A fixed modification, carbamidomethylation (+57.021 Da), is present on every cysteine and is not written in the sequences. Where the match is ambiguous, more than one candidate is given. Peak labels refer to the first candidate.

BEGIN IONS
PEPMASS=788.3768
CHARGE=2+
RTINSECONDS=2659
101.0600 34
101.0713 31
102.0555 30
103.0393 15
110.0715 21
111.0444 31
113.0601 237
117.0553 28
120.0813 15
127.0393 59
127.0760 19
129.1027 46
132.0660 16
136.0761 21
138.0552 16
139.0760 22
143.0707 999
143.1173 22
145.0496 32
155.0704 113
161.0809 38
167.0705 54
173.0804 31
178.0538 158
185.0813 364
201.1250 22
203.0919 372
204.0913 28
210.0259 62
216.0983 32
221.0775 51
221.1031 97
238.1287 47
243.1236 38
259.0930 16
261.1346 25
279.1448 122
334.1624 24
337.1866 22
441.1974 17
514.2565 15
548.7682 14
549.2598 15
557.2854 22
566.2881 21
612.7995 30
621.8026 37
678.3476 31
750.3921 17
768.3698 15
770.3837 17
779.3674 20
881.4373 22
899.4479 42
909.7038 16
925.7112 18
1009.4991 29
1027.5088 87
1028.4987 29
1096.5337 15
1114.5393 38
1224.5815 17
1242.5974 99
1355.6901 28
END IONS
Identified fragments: 221.08 is y(2); 334.16 is y(3); 259.09 is b(2); 899.45 is b(7); 1027.51 is b(8); 514.26 is b(8)^2; 1114.54 is b(9); 1242.60 is b(10); 621.80 is b(10)^2; 1355.69 is b(11); 678.35 is b(11)^2; 881.44 is b(7)-H2O; 1009.50 is b(8)-H2O; 1096.53 is b(9)-H2O; 548.77 is b(9)-H2O^2; 1224.58 is b(10)-H2O; 612.80 is b(10)-H2O^2; 102.06 is a(1); 779.37 is parent-H2O^2; 101.07 is imm. Q
Assignment: EEEIRELQSQISD
Assignment confidence: highly likely
Elemental formula: C64H106N18O28 | Calculated monoisotopic mass: 1574.7424 Da | Error: -2.1 ppm | Explained intensity: 16% | Bond coverage: 6 of 12 | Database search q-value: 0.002 | Taxon: Homo sapiens | Order not fixed by the main ion series: E3-L7, S12-D13

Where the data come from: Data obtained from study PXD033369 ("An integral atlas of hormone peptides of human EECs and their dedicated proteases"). Origin (species): Homo sapiens. Sample conditions: genotype: wild type. The peptides were analyzed without enzymatic digestion. Instrument | Orbitrap Exploris 480.